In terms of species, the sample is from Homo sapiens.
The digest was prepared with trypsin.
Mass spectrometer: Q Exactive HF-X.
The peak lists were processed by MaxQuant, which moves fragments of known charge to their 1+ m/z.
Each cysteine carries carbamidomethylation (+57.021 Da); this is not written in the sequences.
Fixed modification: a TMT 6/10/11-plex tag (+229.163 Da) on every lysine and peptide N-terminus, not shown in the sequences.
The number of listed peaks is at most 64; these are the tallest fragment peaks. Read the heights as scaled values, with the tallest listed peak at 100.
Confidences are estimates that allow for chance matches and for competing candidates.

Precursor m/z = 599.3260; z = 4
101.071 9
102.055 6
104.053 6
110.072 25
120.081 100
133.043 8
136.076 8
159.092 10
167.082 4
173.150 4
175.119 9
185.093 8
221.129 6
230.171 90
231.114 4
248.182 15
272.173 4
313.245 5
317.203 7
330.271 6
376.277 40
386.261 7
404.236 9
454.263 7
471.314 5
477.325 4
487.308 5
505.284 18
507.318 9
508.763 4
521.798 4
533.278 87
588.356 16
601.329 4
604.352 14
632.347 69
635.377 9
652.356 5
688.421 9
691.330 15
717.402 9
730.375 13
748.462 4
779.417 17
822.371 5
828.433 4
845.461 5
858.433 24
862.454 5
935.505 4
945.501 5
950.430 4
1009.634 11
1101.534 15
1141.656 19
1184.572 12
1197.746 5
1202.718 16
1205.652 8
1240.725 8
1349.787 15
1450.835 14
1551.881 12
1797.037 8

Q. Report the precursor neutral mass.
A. Take the m/z, subtract 1.00728, multiply what remains by 4, and you get 2393.275 Da.

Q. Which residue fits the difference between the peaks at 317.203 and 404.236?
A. Peak-to-peak difference 87.033; matches serine (S), residue mass 87.032.

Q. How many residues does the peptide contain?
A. 14 residues.

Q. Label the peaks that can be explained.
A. y1 +K (376.277), y3 +M[Oxidation]E (652.356), b1 +S (317.203), b2 +S (404.236), b3 +E (533.278), b4 +V (632.347), b5 +F (779.417), b12++ (945.501), y2-H2O (487.308), y3-CH4SO (588.356), y4-CH4SO (717.402), y5-CH4SO (845.461), y6-CH4SO (1202.718), y7-CH4SO (1349.787), y8-CH4SO (1450.835), y9-CH4SO (1551.881), b6-H2O (862.454), a3 (505.284), a4 (604.352), immonium Q (101.071), immonium E (102.055), immonium M (104.053), immonium F (120.081), whole tag (230.171)

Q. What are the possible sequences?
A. SSEVFTTFKQEM[Oxidation]EK
Posterior probability: 99%

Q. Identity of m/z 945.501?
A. m/z 945.501 represents b12++, namely the first 12 residues (SSEVFTTFKQEM), charge 2+.

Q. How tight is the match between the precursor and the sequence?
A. Error in ppm: -0.3 (calculated m/z 599.3262).

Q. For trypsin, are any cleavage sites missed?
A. 1 (after K9).

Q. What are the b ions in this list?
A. b1, b2, b3, b4, b5 and b12.